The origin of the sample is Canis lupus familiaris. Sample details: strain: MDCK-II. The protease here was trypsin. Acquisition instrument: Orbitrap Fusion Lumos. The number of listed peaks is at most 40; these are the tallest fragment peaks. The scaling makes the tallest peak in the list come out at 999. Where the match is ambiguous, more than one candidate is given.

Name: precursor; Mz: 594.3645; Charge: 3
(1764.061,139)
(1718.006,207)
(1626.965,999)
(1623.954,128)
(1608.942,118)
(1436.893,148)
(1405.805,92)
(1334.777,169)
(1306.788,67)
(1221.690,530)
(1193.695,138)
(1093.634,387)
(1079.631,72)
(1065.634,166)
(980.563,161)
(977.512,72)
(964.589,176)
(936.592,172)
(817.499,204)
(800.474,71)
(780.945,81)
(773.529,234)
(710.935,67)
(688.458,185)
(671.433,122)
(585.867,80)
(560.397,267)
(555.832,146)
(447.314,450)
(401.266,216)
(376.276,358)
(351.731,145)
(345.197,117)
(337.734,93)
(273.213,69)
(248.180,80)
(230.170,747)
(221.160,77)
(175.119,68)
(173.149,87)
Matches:
#1 (+229.16)-DK(+229.16)VYEQLAK(+229.16) (almost certain)
Matched intensity: 67%; Cleavages seen: 8 of 8; Protein match: Protein UXT (UXT, A0A8I3QYI6); Protein positions: 42-50; Organism: Canis lupus; Neutral mass: 1780.072 Da; Residues the ladder does not order: none
Matched peaks:
  230.170 cleaved tag
  345.197 b1
  351.731 b2++
  376.276 y1
  401.266 b3++
  447.314 y2
  560.397 y3
  671.433 y4-NH3
  688.458 y4
  773.529 a3
  800.474 y5-NH3
  817.499 y5
  936.592 a4
  964.589 b4
  980.563 y6
  1065.634 a5
  1079.631 y7
  1093.634 b5
  1193.695 a6
  1221.690 b6
  1334.777 b7
  1405.805 b8
  1436.893 y8